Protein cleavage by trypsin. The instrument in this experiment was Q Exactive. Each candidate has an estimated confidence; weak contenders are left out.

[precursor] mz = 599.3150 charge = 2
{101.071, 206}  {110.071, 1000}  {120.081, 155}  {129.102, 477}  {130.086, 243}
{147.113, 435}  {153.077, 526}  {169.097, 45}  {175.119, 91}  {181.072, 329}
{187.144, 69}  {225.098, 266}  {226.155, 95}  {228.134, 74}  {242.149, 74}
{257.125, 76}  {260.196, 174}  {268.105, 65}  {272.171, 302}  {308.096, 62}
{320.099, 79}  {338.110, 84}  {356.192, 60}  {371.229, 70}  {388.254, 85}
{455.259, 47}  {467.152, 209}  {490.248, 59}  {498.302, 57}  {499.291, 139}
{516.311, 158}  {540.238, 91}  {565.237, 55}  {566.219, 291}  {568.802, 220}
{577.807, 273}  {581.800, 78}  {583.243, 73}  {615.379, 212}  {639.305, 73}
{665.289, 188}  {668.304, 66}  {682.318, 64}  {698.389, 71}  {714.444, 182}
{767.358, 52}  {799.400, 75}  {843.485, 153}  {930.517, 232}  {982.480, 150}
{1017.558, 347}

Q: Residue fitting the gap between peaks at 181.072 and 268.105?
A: Between the peaks lies a gap of 87.033, matching serine (S), for which the residue mass is 87.032.

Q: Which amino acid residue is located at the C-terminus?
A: K, lysine.

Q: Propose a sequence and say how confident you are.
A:
#1 [Carbamyl]-HSSEVVQQIK (prob. 90%)

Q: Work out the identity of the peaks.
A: 147.113 (y1); 260.196 (y2); 388.254 (y3); 516.311 (y4); 615.379 (y5); 714.444 (y6); 843.485 (y7); 930.517 (y8); 1017.558 (y9); 181.072 (b1); 268.105 (b2); 583.243 (b5); 682.318 (b6); 129.102 (y1-18); 130.086 (y1-17); 371.229 (y3-17); 498.302 (y4-18); 499.291 (y4-17); 565.237 (b5-18); 153.077 (a1); 228.134 (VQ internal); 242.149 (QI internal); 257.125 (QQ internal); 356.192 (VQQ internal); 455.259 (VVQQ internal); 101.071 (imm(Q)); 110.071 (imm(H))

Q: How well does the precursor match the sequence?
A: The m/z should be 599.3148 in theory, so the error is +0.4 ppm.

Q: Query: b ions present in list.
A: b1, b2, b5 and b6.

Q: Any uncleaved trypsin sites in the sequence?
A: Zero missed sites.